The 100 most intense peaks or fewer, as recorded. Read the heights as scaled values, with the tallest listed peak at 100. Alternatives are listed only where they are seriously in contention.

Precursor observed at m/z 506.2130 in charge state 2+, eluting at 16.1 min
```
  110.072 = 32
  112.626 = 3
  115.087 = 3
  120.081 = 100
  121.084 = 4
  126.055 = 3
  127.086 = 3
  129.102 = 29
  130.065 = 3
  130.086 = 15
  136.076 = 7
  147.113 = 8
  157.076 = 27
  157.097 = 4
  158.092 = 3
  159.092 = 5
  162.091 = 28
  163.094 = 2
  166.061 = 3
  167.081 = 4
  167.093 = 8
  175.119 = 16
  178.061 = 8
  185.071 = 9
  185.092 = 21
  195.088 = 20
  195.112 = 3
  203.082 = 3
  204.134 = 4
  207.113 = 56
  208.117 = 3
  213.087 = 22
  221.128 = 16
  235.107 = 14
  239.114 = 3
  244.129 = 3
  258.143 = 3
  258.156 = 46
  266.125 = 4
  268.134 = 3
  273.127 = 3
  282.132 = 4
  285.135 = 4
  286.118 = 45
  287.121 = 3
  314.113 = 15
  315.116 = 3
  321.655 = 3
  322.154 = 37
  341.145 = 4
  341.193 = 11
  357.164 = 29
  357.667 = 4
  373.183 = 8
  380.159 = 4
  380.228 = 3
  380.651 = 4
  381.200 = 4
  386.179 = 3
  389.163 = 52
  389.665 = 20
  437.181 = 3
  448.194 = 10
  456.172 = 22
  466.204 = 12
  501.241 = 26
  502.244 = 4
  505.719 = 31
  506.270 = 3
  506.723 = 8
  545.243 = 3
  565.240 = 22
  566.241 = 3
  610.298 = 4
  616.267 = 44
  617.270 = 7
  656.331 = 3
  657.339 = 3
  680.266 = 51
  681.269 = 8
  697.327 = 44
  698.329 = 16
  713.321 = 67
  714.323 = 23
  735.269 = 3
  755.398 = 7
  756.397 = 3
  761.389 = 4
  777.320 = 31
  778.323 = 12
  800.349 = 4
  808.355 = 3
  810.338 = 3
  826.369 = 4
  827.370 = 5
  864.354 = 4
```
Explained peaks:
175.119  y1 +R
322.154  y2 +M(ox)
437.181  y3 +D
565.240  y4 +Q
680.266  y5 +D
777.320  y6 +P
389.163  y6^2
864.354  y7 +S
235.107  b2 +FS
158.092  y1-17
258.156  y2-64
373.183  y3-64
501.241  y4-64
616.267  y5-64
713.321  y6-64
357.164  y6-64^2
380.159  y6-18^2
380.651  y6-17^2
800.349  y7-64
207.113  a2
341.145  int PDQ
456.172  int PDQD
120.081  immonium F
121.084  immonium F isotope
208.117  a2 isotope
357.667  y6-64^2 isotope
389.665  y6^2 isotope
502.244  y4-64 isotope
566.241  y4 isotope
617.270  y5-64 isotope
681.269  y5 isotope
714.323  y6-64 isotope
778.323  y6 isotope
Best hit: FSPDQDM(ox)R (99%)
Modifications: oxidation on M7 | Chemical formula: C41H62N12O16S | Cleavages seen: 7 of 7 | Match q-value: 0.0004 | Observed mass: 1010.411 Da | Specificity: one end was not made by the enzyme | Order taken from the database: none

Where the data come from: Species of origin: Homo sapiens. Recorded for this sample: material: sputum. The proteins were cleaved with trypsin. Instrument | Q Exactive HF.